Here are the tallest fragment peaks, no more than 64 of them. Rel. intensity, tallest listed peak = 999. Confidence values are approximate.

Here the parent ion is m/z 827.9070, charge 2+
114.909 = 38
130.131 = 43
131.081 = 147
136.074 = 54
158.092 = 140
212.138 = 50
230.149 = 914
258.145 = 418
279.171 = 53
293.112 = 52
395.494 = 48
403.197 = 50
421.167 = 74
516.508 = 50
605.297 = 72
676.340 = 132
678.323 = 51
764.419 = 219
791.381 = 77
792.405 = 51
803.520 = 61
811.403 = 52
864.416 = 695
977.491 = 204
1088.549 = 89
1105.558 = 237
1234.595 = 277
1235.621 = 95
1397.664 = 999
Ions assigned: a1 131.081, immonium Y 136.074, y1-NH3 158.092, a2 230.149, b2 258.145, int. YE 293.112, b3-H2O 403.197, y5 605.297, y6 676.340, b5 678.323, b6 791.381, y8 864.416, y9 977.491, y10-NH3 1088.549, y10 1105.558, y11 1234.595, y12 1397.664
Match: (+57.02)-TVYEQISTANTNTR [doubtful, 25%]
Measured neutral mass: 1653.799 Da

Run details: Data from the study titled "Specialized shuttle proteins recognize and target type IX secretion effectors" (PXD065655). Origin (species): Flavobacterium johnsoniae. Sample conditions: strain: CJ1827 (streptomycin-resistant derivative of ATCC 17061); material: cell lysate; medium: Casitone Yeast Extract (CYE); extract: anti-GFP co-immunoprecipitation after DSSO cross-linking. Cleavage enzyme: trypsin. Note that the instrument was Q Exactive Plus. Fragment m/z values are singly charged equivalents where a charge could be assigned, and as recorded otherwise.